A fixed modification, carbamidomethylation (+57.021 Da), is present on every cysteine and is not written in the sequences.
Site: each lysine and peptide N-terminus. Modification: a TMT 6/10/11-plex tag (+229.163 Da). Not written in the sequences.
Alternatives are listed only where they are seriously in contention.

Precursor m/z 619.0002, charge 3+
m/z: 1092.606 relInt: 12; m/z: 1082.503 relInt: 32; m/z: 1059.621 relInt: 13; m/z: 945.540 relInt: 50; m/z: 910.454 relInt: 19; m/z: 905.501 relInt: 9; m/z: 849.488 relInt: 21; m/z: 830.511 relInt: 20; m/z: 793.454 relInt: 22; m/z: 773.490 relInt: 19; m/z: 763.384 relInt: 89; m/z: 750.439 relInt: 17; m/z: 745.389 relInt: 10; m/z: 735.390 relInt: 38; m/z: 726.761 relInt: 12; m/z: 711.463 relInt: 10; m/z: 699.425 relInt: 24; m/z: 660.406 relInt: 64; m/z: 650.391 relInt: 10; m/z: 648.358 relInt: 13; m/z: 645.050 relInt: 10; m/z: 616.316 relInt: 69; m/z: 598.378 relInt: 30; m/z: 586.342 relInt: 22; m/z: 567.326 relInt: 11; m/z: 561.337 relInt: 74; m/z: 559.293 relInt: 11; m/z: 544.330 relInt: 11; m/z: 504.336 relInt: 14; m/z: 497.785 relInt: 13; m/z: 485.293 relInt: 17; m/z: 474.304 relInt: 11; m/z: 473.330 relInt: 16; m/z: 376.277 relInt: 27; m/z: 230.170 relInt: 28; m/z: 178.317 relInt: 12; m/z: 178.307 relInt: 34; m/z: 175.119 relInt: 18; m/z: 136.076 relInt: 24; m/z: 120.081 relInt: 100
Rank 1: AEEGFFN(deam)GLVSSVIR
ID confidence: firm, 99%
Modifications: deamidation on N7 | Mass error: +3.3 ppm | Share of listed intensity explained: 62% | Bonds covered: 10 of 14 | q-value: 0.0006 | Residues whose order the peaks leave open: A1-E3, S12-I14
Peak labels: 120.08 is imm. F, 175.12 is y(1), 230.17 is intact tag, 474.30 is y(4), 559.29 is b(3), 561.34 is y(5), 616.32 is b(4), 660.41 is y(6), 735.39 is a(5), 763.38 is b(5), 773.49 is y(7), 830.51 is y(8), 910.45 is b(6), 945.54 is y(9), 1082.50 is b(8), 1092.61 is y(10)

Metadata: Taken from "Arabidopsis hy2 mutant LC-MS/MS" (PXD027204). This one is from Arabidopsis thaliana. Recorded for this sample: strain: Col-4; material: seedlings; genotype: wild type; medium: half-strength Murashige and Skoog, 1% sucrose, agar; fraction: 5. Digestion protease: trypsin. Recorded with HCD fragmentation (instrument: Orbitrap Fusion Lumos).